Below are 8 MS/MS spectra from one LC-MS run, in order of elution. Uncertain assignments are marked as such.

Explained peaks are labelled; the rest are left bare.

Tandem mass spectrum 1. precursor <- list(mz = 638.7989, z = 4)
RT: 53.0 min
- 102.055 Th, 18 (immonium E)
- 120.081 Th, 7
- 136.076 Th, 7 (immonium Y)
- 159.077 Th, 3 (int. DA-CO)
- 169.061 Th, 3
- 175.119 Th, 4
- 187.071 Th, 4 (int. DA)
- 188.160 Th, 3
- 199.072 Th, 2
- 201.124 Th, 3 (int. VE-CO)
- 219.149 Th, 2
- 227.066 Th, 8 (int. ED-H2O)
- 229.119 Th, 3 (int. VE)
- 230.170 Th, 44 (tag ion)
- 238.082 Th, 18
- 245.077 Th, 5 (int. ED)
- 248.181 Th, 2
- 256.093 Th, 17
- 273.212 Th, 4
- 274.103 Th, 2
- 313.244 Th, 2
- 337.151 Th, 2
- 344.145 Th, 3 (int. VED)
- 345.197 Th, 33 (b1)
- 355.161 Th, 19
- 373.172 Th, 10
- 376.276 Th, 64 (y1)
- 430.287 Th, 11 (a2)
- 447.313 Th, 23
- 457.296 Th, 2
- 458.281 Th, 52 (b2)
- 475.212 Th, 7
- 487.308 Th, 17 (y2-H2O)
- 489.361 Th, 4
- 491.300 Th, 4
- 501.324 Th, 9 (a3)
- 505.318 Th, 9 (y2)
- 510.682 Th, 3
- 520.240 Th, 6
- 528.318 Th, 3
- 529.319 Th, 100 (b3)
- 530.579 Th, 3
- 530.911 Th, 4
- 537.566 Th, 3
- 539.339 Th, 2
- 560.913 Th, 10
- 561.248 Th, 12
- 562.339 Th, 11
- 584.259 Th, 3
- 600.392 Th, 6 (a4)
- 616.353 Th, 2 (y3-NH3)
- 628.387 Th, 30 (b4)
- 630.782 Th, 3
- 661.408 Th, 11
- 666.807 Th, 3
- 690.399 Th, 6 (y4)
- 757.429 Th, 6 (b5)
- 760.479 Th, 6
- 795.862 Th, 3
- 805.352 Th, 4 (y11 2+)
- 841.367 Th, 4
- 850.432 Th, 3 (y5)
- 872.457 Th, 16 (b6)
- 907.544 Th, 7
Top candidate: [TMT6plex]-DLAVEDAGEYLC[Carbamidomethyl]VC[Carbamidomethyl]GQEK[TMT6plex] with a calcium ion in place of two protons (+37.947 Da) (unlocalised)
Estimated probability: 90%
Competing matches: none

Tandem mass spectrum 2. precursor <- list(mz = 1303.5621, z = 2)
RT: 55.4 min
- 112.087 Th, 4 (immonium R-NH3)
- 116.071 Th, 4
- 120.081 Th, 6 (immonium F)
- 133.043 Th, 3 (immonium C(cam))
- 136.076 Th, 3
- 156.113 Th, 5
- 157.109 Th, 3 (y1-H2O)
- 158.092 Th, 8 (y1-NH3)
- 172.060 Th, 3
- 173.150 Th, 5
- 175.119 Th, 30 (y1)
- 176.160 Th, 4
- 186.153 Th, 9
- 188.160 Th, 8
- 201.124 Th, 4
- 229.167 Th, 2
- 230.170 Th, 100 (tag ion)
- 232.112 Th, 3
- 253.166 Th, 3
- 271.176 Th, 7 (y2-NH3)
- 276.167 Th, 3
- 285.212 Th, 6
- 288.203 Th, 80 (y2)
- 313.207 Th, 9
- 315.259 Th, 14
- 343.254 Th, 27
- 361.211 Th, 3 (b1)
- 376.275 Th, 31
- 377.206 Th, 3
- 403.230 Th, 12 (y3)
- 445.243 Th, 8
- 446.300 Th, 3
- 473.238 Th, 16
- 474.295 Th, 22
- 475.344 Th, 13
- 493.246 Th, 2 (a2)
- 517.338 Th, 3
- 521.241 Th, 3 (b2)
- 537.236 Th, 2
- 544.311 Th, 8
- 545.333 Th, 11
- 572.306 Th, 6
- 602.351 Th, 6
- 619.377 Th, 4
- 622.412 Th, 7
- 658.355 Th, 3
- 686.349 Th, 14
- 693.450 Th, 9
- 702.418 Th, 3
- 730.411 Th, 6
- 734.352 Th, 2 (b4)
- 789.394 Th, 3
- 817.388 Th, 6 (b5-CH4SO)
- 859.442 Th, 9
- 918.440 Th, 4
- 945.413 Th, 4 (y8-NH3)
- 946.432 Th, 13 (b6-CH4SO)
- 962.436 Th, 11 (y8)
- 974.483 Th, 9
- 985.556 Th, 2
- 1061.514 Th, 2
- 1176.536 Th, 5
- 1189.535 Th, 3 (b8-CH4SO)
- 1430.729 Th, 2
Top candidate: [TMT6plex]-MC[Carbamidomethyl]VNM[Oxidation]EWGAFGDNGC[Carbamidomethyl]LDDLR with an M+1 precursor
Estimated probability: 80%
Competing matches: other (confidence 20%)

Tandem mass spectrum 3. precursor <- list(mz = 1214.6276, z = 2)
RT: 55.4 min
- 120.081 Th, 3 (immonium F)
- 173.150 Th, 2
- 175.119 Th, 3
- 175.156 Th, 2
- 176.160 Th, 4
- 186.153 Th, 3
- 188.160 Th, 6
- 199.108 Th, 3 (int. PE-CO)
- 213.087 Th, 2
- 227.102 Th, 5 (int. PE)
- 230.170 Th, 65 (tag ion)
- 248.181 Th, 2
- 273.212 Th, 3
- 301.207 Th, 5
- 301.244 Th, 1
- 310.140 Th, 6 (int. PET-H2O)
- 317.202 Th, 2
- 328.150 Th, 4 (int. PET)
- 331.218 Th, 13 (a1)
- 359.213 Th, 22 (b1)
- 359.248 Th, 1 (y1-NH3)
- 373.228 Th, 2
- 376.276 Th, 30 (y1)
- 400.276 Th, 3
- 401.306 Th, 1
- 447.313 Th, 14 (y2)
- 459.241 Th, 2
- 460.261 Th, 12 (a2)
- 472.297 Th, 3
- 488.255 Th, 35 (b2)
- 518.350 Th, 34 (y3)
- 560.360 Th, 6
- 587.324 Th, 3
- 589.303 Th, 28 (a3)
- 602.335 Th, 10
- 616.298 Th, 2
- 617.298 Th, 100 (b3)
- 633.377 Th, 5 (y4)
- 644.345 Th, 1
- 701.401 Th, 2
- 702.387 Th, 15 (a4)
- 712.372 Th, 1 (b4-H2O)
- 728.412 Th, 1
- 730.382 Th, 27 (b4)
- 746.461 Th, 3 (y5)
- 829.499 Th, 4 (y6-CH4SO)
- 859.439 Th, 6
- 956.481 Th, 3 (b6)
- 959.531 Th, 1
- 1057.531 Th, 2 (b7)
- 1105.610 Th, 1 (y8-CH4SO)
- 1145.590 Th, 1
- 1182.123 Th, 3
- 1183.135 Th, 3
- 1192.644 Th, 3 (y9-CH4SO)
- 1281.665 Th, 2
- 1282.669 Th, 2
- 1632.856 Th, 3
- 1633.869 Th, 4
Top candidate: [TMT6plex]-EEEIPETISFEM[Oxidation]LDAAK[TMT6plex] with an M+2 precursor
Estimated probability: 90%
Competing matches: none

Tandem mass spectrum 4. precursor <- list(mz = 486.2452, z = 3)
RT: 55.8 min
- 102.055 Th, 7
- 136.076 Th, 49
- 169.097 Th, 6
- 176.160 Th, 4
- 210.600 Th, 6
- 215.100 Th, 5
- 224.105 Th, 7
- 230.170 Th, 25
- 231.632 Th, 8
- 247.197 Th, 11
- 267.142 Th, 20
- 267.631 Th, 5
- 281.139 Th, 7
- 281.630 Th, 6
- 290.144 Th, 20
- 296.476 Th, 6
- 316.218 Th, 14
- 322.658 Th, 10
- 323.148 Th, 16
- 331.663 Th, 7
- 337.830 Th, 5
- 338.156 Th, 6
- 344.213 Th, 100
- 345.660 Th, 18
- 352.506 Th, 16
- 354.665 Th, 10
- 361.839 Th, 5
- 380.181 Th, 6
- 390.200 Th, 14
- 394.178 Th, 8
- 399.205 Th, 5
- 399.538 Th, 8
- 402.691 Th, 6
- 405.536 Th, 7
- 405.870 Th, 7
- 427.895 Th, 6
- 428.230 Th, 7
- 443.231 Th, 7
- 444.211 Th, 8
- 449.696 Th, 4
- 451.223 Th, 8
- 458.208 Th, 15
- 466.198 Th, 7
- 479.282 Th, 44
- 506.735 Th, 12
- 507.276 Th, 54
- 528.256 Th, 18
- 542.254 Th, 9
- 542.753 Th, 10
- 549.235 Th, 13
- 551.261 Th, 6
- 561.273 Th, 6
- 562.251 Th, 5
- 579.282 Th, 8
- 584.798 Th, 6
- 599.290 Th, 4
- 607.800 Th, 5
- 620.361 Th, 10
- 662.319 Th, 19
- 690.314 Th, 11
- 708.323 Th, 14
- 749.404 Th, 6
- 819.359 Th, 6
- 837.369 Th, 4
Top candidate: unassigned

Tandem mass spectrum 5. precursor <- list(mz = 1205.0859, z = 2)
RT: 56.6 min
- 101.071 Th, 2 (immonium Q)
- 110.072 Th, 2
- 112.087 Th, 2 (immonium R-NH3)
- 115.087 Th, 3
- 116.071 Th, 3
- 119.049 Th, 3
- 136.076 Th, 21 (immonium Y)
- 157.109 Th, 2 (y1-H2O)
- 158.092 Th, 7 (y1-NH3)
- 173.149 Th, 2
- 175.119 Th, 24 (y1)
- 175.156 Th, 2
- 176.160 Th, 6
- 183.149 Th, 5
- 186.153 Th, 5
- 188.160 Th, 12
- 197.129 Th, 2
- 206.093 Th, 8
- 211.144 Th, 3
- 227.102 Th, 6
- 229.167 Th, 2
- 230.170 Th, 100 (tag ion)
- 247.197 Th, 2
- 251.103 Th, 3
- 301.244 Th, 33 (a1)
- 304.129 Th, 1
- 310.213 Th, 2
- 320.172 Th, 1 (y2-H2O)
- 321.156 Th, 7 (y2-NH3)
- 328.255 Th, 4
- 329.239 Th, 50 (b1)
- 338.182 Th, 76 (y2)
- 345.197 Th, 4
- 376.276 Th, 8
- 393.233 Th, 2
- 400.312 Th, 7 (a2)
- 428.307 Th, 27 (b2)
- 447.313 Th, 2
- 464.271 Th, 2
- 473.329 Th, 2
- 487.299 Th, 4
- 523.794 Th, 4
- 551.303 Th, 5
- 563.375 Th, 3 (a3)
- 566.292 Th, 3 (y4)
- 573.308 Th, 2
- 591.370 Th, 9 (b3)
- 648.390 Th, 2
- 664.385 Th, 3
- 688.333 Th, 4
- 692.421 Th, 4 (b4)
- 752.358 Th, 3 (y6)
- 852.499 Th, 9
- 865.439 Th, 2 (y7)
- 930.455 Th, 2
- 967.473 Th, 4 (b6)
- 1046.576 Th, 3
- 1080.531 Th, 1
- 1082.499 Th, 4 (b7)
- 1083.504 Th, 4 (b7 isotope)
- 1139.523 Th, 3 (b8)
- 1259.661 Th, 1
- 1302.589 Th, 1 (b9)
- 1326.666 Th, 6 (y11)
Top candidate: [TMT6plex]-VVYTC[Carbamidomethyl]DDGYQLLGEIDYR with an M+1 precursor
Estimated probability: 99%
Competing matches: none

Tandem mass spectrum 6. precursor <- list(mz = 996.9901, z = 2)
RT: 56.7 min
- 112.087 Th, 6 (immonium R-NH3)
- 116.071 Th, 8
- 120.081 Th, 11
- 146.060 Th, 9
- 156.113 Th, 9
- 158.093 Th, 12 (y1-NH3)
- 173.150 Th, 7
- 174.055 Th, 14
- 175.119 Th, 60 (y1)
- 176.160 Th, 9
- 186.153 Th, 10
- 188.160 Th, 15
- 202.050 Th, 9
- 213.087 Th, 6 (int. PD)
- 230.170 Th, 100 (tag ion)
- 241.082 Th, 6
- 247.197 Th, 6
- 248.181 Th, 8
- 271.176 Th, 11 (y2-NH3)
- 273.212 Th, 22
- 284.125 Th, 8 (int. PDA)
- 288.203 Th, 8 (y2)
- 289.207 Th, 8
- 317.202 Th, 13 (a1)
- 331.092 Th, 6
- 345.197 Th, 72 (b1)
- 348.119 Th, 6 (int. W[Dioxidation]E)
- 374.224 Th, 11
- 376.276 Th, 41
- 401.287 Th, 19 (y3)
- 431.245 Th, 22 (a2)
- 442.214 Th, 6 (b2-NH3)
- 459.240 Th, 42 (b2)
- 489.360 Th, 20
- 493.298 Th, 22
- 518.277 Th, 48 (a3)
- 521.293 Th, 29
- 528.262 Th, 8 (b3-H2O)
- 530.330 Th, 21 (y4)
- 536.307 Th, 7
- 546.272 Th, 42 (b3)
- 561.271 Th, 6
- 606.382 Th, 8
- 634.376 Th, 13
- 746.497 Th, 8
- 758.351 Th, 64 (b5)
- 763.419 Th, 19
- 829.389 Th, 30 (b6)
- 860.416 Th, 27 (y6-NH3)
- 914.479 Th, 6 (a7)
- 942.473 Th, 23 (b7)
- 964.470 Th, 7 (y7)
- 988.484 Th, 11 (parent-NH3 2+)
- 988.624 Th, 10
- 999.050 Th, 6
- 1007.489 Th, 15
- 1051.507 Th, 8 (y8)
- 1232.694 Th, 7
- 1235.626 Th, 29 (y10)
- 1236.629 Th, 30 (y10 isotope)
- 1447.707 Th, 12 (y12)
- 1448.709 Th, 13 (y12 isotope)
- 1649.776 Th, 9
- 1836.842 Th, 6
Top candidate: [TMT6plex]-DNSPDALSSW[Dioxidation]EELLR
Estimated probability: 85%
Competing matches: other (confidence 15%)

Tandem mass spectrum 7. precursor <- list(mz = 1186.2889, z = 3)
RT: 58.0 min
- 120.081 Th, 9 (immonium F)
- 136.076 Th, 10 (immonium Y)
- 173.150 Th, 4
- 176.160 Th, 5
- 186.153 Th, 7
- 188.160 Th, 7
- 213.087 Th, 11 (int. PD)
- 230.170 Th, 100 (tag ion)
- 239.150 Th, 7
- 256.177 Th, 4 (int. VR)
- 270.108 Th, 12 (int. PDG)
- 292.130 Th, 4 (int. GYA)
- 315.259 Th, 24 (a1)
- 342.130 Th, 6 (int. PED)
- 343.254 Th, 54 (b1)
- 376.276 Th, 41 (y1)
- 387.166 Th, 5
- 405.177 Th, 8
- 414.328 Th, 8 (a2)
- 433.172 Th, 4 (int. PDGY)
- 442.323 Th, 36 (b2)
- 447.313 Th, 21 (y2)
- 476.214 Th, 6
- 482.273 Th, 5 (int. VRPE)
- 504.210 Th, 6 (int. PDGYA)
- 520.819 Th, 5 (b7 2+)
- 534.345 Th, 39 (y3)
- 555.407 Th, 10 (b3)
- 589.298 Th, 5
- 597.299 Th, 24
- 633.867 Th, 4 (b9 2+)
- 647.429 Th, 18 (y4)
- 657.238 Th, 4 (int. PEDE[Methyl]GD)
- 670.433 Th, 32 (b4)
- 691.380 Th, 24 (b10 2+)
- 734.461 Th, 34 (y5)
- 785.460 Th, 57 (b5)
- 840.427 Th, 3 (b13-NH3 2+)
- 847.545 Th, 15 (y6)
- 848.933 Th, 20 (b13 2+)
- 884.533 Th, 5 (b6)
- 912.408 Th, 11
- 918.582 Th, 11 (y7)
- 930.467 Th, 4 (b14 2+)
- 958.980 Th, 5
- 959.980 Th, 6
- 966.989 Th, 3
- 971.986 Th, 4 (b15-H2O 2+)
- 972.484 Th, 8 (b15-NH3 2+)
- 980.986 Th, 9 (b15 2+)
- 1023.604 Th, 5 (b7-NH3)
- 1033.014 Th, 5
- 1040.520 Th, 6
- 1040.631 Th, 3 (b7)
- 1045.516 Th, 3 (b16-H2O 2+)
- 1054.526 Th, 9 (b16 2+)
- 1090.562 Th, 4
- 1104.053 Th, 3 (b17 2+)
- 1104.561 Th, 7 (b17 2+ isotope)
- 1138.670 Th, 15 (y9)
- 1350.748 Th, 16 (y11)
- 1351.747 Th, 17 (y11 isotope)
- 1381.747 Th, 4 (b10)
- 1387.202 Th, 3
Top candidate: [TMT6plex]-LVIDDVRPEDE[Methyl]GDYTFVPDGYALSLSAK[TMT6plex]
Estimated probability: 70%
Competing matches: [TMT6plex]-LVIDDVRPEDEGD[Methyl]YTFVPDGYALSLSAK[TMT6plex] (confidence 15%)
These differ only in where the modification sits.

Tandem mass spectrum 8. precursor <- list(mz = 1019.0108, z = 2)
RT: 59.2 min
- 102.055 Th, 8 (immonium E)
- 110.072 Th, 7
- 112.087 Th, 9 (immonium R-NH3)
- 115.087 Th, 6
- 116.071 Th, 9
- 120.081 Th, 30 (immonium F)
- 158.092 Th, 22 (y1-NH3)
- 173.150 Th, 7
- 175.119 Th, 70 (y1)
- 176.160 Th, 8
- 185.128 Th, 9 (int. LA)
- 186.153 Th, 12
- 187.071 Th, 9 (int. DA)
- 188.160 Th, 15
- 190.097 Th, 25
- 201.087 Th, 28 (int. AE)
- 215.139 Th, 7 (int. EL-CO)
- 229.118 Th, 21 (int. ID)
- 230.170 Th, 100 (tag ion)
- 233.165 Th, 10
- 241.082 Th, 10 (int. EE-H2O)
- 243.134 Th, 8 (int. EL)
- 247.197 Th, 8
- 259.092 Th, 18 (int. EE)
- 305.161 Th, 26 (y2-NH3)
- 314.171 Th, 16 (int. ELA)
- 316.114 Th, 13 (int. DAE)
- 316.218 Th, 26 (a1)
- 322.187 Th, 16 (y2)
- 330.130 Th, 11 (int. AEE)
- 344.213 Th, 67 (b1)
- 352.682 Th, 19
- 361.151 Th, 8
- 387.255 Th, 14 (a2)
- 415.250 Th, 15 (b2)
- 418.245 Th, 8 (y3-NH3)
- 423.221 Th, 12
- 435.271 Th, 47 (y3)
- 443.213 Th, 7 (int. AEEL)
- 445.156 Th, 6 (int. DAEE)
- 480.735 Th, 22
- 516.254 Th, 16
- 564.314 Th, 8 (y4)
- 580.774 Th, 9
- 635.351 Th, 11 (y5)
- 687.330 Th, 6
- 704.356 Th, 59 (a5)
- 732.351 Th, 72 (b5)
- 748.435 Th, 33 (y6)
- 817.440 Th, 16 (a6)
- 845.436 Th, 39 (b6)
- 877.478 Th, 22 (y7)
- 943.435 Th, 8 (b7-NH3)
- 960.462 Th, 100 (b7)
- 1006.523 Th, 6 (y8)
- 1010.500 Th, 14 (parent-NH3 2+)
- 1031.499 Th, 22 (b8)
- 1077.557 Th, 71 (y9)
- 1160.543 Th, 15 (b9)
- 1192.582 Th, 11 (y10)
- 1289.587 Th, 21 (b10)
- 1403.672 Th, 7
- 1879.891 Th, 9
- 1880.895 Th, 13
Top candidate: [TMT6plex]-NAD[Dehydrated]GYIDAEELAEIFR
Estimated probability: 85%
Competing matches: other (confidence 15%)

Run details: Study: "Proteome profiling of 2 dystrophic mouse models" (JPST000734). Derived from Mus musculus. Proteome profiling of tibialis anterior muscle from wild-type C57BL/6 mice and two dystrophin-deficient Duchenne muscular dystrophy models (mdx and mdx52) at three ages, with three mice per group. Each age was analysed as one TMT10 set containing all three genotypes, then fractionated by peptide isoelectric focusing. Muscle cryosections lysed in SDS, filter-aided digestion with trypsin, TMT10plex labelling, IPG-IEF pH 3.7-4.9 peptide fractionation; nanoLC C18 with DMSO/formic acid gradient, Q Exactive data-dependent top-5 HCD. The digesting enzyme was trypsin. Instrument: Q Exactive (fragmentation by HCD).